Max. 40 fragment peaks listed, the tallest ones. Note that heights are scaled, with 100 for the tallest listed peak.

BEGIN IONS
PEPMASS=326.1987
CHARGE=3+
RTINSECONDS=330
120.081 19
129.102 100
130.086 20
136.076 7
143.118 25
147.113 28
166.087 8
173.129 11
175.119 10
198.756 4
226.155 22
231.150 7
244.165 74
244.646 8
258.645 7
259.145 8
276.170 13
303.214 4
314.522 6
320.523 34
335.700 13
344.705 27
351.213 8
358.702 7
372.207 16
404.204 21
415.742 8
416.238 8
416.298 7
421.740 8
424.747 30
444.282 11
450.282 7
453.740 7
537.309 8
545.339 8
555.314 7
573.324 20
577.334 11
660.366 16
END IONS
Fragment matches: 147.11 [y1+ +K], 244.17 [y2+ +P], 444.28 [y4+ +SL], 573.32 [y5+ +E], 351.21 [y6++ +K], 424.75 [y7++ +F], 276.17 [b2+ +KF], 415.74 [b7++], 129.10 [y1-H2O+], 130.09 [y1-NH3+], 226.16 [y2-H2O+], 555.31 [y5-H2O+], 416.24 [y7-NH3++], 259.15 [b2-NH3+], 258.65 [b4-NH3++], 358.70 [b6-NH3++], 320.52 [precursor-NH3+++], 120.08 [immonium F]
Best match: KFKESLPK (99%)
Mods: none
Chemical formula: C46H77N11O12
Monoisotopic mass: 975.5753 Da
Explained intensity: 64%
Bonds covered: 6 of 7
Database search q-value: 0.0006
From protein: Uncharacterized protein (AWC38_SpisGene15266, A0A2B4RVF0)
Position in protein: 258-265

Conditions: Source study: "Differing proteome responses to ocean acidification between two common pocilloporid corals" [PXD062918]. The biological material was derived from Stylophora pistillata. Experimental condition: material: whole body tissue; treatment: seawater pCO2 ~940 ppm; time: 62 days; medium: seawater at 28 C; method: Q Exactive HF, label-free. The proteins underwent trypsin digestion. Peptide fragmentation: HCD.